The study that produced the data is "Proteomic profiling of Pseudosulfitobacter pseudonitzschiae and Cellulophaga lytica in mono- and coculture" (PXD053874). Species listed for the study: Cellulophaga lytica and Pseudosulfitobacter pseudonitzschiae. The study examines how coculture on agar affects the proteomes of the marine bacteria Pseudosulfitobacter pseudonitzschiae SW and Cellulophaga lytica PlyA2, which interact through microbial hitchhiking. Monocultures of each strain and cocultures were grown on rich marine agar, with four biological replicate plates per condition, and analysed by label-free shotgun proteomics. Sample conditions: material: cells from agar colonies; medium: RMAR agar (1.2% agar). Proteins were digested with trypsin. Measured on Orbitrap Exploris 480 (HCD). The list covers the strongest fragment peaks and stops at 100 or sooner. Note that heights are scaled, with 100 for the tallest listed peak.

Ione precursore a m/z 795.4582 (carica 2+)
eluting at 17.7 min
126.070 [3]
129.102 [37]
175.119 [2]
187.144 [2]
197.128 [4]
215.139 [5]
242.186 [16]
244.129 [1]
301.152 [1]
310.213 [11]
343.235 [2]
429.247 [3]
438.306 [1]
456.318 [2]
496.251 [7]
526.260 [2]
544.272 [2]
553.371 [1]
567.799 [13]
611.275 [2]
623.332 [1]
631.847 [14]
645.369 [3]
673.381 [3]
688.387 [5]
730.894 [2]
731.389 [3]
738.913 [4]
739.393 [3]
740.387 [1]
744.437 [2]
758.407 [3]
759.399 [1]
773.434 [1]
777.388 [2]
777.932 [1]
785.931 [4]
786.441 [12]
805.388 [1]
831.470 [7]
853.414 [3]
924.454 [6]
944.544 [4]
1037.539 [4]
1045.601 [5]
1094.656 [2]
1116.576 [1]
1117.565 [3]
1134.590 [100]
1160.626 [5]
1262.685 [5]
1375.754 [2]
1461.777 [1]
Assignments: 175.12 = y1, 496.25 = y4, 611.28 = y5, 853.41 = y7, 924.45 = y8, 1037.54 = y9, 1134.59 = y10, 567.80 = y10^2+, 1262.69 = y11, 631.85 = y11^2+, 688.39 = y12^2+, 738.91 = y13^2+, 215.14 = b2, 456.32 = b4, 553.37 = b5, 1094.66 = b10, 1116.58 = y10-H2O, 1117.57 = y10-NH3, 623.33 = y11-NH3^2+, 197.13 = b2-H2O, 310.21 = b3-H2O, 438.31 = b4-H2O, 187.14 = a2, 786.44 = precursor-H2O^2+, 242.19 = int(LK), 244.13 = int(KD), 343.24 = int(TLK)
Sequence: LTLKPIANKDTYGR - 0.99
PTMs: none
Precursor error: +5.1 ppm
Protein match: Inosine-5'-monophosphate dehydrogenase (guaB, F0RFY9)
Residues: 207-220
Protein's organism: Cellulophaga lytica